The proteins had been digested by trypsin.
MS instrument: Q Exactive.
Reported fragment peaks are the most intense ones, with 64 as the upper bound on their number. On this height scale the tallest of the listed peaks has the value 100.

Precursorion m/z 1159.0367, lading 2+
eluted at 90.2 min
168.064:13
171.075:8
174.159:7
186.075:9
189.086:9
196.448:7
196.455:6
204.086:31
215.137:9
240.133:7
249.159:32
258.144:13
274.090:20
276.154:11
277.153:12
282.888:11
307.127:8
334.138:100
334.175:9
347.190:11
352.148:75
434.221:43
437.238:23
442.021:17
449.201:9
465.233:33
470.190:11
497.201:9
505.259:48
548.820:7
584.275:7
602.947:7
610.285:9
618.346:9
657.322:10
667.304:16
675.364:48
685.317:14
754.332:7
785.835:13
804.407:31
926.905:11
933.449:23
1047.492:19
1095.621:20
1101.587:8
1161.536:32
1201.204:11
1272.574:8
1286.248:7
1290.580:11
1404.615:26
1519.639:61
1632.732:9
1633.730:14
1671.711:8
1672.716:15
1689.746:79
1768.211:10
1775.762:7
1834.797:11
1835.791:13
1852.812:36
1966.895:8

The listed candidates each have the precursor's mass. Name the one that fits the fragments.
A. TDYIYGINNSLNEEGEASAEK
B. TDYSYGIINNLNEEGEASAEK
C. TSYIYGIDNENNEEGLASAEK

Best fit: C

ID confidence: strong, 90%
Identified fragments: 276.15 (y2) | 347.19 (y3) | 434.22 (y4) | 505.26 (y5) | 618.35 (y6) | 675.36 (y7) | 804.41 (y8) | 933.45 (y9) | 1047.49 (y10) | 1161.54 (y11) | 1290.58 (y12) | 1404.62 (y13) | 1519.64 (y14) | 1632.73 (y15) | 1689.75 (y16) | 1852.81 (y17) | 926.91 (y17^2+) | 189.09 (b2) | 352.15 (b3) | 465.23 (b4) | 685.32 (b6) | 258.14 (y2-H2O) | 1272.57 (y12-H2O) | 1672.72 (y16-NH3) | 1834.80 (y17-H2O) | 1835.79 (y17-NH3) | 171.08 (b2-H2O) | 334.14 (b3-H2O) | 610.29 (b5-H2O) | 667.30 (b6-H2O) | 437.24 (a4) | 657.32 (a6) | 249.16 (int. YI-CO) | 277.15 (int. YI) | 334.18 (int. IYG) | 449.20 (int. YGID) | 1633.73 (y15 iso1)